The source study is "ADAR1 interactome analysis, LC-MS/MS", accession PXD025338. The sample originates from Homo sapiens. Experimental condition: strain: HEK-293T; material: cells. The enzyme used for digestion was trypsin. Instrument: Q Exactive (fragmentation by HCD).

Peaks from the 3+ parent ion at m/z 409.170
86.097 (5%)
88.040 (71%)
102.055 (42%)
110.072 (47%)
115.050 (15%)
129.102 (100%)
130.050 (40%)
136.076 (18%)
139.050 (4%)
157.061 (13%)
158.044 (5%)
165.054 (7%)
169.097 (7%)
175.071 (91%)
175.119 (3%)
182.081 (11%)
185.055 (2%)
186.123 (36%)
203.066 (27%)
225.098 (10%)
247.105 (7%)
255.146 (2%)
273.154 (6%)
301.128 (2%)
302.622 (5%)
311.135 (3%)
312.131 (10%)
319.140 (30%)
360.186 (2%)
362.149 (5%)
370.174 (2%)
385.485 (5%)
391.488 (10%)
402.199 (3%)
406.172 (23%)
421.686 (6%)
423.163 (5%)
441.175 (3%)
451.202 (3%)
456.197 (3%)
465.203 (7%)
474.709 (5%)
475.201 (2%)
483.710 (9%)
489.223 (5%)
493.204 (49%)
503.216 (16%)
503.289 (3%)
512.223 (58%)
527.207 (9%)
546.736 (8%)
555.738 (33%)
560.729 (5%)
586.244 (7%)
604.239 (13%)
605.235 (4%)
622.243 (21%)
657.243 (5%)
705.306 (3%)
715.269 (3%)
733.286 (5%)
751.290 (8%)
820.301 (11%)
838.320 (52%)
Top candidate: DSGKSEESSHY
Chance of being right: 0.99
Mods: none; Molecular formula: C49H72N14O23; Explained intensity: 71%; Bond coverage: 10 of 10; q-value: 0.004; From protein: Double-stranded RNA-specific adenosine deaminase (ADAR, P55265); Protein positions: 577-587; Residues whose order the peaks leave open: none
Peak annotations:
175.071 a2
88.040 a1
512.223 y9++
838.320 y7
493.204 y4
110.072 imm. H
102.055 imm. E
186.123 internal-GK
555.738 y10++
319.140 y2
203.066 b2
406.172 y3
622.243 y5
136.076 imm. Y
503.216 y9-H2O++
604.239 y5-H2O
182.081 y1
312.131 internal-SSH
225.098 internal-SH
483.710 y8++
751.290 y6
546.736 y10-H2O++
247.105 y4++
586.244 b6-H2O
273.154 internal-SGK
302.622 y5-H2O++
474.709 y8-H2O++
441.175 internal-ESSH
402.199 internal-GKSE
301.128 y2-H2O
370.174 b4-H2O
360.186 internal-SGKS
255.146 internal-SGK-H2O
185.055 b2-H2O